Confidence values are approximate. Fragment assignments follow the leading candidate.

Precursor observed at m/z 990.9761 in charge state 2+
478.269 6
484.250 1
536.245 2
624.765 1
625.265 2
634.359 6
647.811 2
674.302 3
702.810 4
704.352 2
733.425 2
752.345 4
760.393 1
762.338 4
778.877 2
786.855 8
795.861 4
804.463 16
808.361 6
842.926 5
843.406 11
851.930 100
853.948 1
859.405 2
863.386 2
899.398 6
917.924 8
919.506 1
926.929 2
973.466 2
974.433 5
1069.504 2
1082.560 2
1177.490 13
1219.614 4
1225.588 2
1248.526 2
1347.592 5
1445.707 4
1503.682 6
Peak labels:
- 478.269: y4
- 484.250: TRPE internal
- 536.245: b4
- 624.765: b10^2
- 625.265: b10^2 iso1
- 634.359: y6
- 674.302: b11^2
- 702.810: b12^2
- 733.425: y7
- 752.345: b13^2
- 762.338: b6
- 786.855: b14-H2O^2
- 795.861: b14^2
- 804.463: y8
- 842.926: y15-H2O^2
- 851.930: y15^2
- 899.398: b7
- 917.924: b16^2
- 1082.560: y10
- 1177.490: b9
- 1219.614: y11
- 1248.526: b10
- 1347.592: b11
- 1445.707: y13
- 1503.682: b13
Leading candidate: YDTRPEHYDAVGVSLMK
Estimated confidence: confident, 99%
Lower-ranked matches: none
Mods: none; Theoretical neutral mass: 1979.9411 Da; Precursor error: -1.7 ppm; Share of listed intensity explained: 83%; Neutral mass: 1979.938 Da; Order not shown by the fragments: Y1-D2, T3-R4, P5-E6, Y8-D9, L15-M16

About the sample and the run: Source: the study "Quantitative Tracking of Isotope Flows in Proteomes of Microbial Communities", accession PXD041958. Chemoautotrophic acid mine drainage biofilms grown in laboratory bioreactors with (15NH4)2SO4 as nitrogen source; whole-cell protein extract digested and analysed by LC-MS/MS on an LTQ Orbitrap Velos with Orbitrap MS2. Conditions of this sample: organism: acid mine drainage microbial community; material: biofilm; time: time point 0; setting: laboratory bioreactor, 40 °C, aerobic. The sample was digested using trypsin. The peptide ions were fragmented by CID; the mass spectrometer was LTQ Orbitrap Velos.